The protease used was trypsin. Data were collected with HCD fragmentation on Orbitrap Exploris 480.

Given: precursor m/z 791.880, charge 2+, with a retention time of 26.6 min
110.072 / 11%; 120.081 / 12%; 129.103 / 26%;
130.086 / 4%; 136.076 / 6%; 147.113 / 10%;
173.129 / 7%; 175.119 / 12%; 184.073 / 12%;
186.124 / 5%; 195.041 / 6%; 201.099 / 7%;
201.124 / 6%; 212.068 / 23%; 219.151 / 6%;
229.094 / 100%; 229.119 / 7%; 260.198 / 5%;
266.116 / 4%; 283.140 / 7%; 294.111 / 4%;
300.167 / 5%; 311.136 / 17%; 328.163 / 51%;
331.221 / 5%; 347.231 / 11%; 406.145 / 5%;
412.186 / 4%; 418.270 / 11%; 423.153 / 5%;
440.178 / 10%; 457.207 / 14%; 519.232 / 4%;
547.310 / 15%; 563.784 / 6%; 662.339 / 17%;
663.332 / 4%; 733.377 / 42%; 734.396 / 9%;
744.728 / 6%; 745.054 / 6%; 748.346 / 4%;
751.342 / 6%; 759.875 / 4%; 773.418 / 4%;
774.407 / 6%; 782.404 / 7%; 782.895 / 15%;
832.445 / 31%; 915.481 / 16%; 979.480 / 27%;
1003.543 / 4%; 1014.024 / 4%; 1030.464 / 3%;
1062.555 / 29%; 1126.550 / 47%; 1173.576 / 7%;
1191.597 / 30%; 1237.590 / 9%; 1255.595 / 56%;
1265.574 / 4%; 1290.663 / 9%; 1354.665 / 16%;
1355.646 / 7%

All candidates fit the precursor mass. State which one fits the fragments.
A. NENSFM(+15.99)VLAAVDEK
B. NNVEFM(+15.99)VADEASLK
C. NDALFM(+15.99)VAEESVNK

The answer is B.

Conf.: almost certain
Ion assignments:
imm. F 120.081
y1-H2O 129.103
y1-NH3 130.086
y1 147.113
int(SL-CO) 173.129
a2 201.099
int(SL) 201.124
b2-NH3 212.068
b2 229.094
int(VE) 229.119
y2 260.198
a3 300.167
b3-NH3 311.136
b3 328.163
y3 347.231
y4 418.270
b4-NH3 440.178
b4 457.207
y5 547.310
y10²⁺ 563.784
y6 662.339
y7 733.377
precursor-CH4SO²⁺ 759.875
y8 832.445
y9-CH4SO 915.481
y9 979.480
y10-CH4SO 1062.555
y10 1126.550
y11-CH4SO 1191.597
y11-H2O 1237.590
y11 1255.595
y12-CH4SO 1290.663
y12 1354.665